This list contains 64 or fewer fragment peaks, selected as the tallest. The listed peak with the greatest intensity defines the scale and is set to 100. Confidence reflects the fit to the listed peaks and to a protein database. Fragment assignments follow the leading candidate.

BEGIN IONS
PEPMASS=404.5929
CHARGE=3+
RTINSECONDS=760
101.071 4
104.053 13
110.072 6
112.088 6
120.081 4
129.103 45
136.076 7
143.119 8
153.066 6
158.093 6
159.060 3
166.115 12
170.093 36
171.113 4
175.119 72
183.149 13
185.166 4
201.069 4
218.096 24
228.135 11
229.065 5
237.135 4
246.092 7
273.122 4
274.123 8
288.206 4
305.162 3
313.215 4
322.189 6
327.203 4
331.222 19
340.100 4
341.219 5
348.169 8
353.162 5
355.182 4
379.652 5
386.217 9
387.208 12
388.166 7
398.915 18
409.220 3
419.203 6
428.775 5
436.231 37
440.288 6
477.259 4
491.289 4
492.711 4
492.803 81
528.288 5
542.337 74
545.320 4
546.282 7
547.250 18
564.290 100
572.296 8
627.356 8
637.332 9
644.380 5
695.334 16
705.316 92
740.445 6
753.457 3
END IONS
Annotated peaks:
175.119 → y1
331.222 → y2
166.115 → y2^2
545.320 → y4
644.380 → y5
428.775 → y7^2
492.803 → y9^2
542.337 → y10^2
158.093 → y1-NH3
528.288 → y4-NH3
627.356 → y5-NH3
740.445 → y6-NH3
398.915 → p-NH3^3
228.135 → int VGA
327.203 → int VGAV
341.219 → int GAVI
112.088 → immonium R-NH3
Top candidate: KVGAVIVVDRR
Estimated confidence: confident, 99%
Mods: none
Molecular formula: C53H98N18O14
Theoretical neutral mass: 1210.7510 Da
Matched intensity: 36%
Bond coverage: 7 of 10
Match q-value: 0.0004
Source protein: dCMP deaminase (SAMN02745219_02055, A0A1M6HN51)
Order taken from the database: G3-A4, V5-I6, V8-D9

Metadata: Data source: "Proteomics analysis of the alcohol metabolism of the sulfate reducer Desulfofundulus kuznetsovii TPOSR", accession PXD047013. The analysed material came from Desulfofundulus sp. TPOSR. Conditions of this sample: strain: TPOSR (DSM 110707); genome: GCF_011393055.1; material: cells; treatment: lactate (20 mM) as electron donor; time: mid-exponential phase. Peptides were generated by digestion with trypsin. Recorded with HCD fragmentation (instrument: Orbitrap Exploris 480).